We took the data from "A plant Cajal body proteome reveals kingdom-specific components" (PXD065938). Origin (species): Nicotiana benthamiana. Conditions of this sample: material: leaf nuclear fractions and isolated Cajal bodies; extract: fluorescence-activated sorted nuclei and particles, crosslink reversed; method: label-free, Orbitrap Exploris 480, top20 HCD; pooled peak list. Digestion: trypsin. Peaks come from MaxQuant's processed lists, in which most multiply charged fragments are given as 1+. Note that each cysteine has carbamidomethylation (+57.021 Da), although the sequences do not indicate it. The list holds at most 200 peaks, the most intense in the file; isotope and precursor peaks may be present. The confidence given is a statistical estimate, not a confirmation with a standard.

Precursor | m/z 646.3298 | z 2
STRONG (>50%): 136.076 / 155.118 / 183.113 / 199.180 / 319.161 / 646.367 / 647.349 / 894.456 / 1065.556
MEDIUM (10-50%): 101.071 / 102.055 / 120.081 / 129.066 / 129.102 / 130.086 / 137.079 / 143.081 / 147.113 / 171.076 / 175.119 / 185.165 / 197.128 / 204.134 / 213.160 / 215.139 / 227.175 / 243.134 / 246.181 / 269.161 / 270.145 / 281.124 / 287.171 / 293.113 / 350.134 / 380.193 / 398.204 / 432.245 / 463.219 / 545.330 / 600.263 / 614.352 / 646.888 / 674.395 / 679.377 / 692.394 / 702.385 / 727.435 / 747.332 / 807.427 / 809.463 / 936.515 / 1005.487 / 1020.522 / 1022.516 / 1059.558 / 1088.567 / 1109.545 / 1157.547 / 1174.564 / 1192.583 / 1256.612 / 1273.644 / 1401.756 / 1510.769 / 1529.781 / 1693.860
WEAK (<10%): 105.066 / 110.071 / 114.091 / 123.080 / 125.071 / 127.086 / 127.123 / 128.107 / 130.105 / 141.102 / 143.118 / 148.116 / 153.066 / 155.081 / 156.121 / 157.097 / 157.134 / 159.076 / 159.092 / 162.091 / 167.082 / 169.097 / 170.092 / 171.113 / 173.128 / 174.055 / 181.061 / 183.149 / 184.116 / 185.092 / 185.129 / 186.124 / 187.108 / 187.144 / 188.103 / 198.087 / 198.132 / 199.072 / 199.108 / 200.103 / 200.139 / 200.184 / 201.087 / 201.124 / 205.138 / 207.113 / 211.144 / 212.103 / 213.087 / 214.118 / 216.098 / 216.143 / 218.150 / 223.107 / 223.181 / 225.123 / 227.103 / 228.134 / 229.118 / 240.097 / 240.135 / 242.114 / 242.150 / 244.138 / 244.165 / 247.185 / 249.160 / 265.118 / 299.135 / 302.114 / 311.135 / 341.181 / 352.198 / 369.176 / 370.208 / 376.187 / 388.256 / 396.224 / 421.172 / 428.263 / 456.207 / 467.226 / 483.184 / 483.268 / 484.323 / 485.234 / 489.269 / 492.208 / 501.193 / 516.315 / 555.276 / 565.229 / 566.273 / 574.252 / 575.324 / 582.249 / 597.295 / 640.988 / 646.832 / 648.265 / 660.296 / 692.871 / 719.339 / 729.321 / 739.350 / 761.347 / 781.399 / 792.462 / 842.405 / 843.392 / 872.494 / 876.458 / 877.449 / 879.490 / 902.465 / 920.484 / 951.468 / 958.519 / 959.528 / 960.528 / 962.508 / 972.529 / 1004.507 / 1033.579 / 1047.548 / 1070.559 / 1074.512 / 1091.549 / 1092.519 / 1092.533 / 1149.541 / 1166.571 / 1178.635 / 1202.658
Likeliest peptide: (+26)-VGSQSDFLIDGK (prob. 75%)
Precursor neutral mass: 1290.645 Da
Explained peaks:
  101.071 Imm-Q
  120.081 Imm-F
  129.102 y1-H2O
  130.086 y1-NH3
  130.105 y1-H2O iso1
  147.113 y1
  148.116 y1 iso1
  155.118 a2
  156.121 a2 iso1
  183.113 b2
  184.116 b2 iso1
  186.124 y2-H2O
  187.108 y2-NH3
  188.103 SQ-CO internal
  198.087 SQ-H2O internal
  199.180 LI-CO internal
  200.184 LI-CO internal iso1
  201.124 ID-CO internal
  204.134 y2
  205.138 y2 iso1
  216.098 SQ internal
  227.175 LI internal
  229.118 ID internal
  242.150 a3
  270.145 b3
  319.161 y3
  350.134 SDF internal
  370.208 a4
  376.187 DFL internal
  380.193 b4-H2O
  398.204 b4
  432.245 y4
  463.219 SDFL internal
  467.226 b5-H2O
  485.234 b5
  489.269 DFLI internal
  545.330 y5
  555.276 y10++
  582.249 b6-H2O
  600.263 b6
  692.394 y6
  719.339 a7
  729.321 b7-H2O
  747.332 b7
  807.427 y7
  842.405 b8-H2O
  843.392 b8-NH3
  894.456 y8
  1004.507 y9-H2O
  1005.487 y9-NH3
  1022.516 y9
  1092.519 y10-NH3
  1109.545 y10
  1149.541 y11-NH3
  1166.571 y11